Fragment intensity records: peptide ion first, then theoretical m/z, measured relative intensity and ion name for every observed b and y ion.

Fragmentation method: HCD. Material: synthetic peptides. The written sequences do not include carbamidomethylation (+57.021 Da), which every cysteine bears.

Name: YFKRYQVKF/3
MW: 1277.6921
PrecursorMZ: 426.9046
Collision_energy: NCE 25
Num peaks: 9
166.086 44 y1
294.181 12 y2
311.139 12 b2
420.740 8 y6 2+
484.787 100 y7 2+
493.266 8 b7 2+
557.314 24 b8 2+
558.322 80 y8 2+
985.525 4 b7

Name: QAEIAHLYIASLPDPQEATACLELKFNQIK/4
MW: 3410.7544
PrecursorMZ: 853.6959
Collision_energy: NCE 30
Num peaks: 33
147.113 11 y1
260.197 3 y2
382.208 3 b7 2+
463.740 10 b8 2+
502.298 3 y4
520.282 11 b9 2+
555.801 3 b10 2+
599.317 5 b11 2+
630.664 49 y16 3+
649.367 11 y5
650.326 3 b6
701.358 29 y18 3+
732.898 11 y12 2+
763.410 12 b7
768.416 9 y13 2+
777.462 10 y6
832.937 14 y14 2+
890.546 13 y7
896.967 4 y15 2+
926.473 17 b8
945.493 100 y16 2+
1003.007 16 y17 2+
1019.588 10 y8
1039.557 12 b9
1051.533 88 y18 2+
1110.594 12 b10
1132.672 4 y9
1197.626 14 b11
1292.703 18 y10
1310.710 3 b12
1363.740 4 y11
1464.788 4 y12
1535.825 5 y13

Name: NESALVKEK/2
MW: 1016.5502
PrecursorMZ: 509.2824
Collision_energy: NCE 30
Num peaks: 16
147.113 8 y1
244.093 50 b2
276.155 7 y2
331.125 7 b3
387.740 5 y7 2+
402.162 4 b4
404.250 18 y3
452.261 9 y8 2+
503.319 20 y4
515.246 4 b5
614.314 1 b6
616.403 22 y5
687.440 25 y6
774.472 100 y7
871.452 3 b8
903.515 8 y8

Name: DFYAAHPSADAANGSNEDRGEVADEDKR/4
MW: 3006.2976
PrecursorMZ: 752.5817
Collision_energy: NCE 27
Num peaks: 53
152.111 3 y2 2+
175.119 7 y1
263.103 45 b2
303.214 36 y2
331.659 3 y5 2+
367.177 3 y6 2+
416.712 4 y7 2+
418.241 1 y3
426.166 14 b3
497.203 7 b4
538.228 8 b10 2+
540.580 1 y14 3+
547.283 8 y4
559.587 4 y15 3+
568.240 4 b5
573.746 16 b11 2+
587.794 7 y10 2+
597.602 19 y16 3+
609.265 7 b12 2+
621.281 10 y17 3+
644.960 4 y18 3+
645.308 8 y11 2+
662.310 7 y5
666.286 3 b13 2+
683.302 5 y19 3+
694.797 7 b14 2+
705.299 12 b6
709.829 5 y12 2+
733.348 8 y6
738.313 1 b15 2+
766.850 19 y13 2+
768.343 25 y22 3+
802.352 3 b7
810.366 23 y14 2+
814.029 11 y23 3+
837.708 11 y24 3+
838.877 59 y15 2+
861.387 36 y25 3+
895.899 69 y16 2+
902.371 3 b26 3+
915.741 100 y26 3+
931.417 16 y17 2+
960.421 3 b9
966.936 5 y18 2+
1024.449 3 y19 2+
1059.968 1 y20 2+
1075.448 12 b10
1088.452 4 b21 2+
1103.484 3 y21 2+
1137.986 3 b22 2+
1146.485 19 b11
1152.010 23 y22 2+
1217.522 14 b12

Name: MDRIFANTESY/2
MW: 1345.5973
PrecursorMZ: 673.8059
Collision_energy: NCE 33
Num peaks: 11
182.081 100 y1
269.113 81 y2
403.176 16 b3
475.232 8 b8 2+
516.260 14 b4
663.328 28 b5
734.365 41 b6
848.408 55 b7
949.456 31 b8
1078.499 56 b9
1165.531 10 b10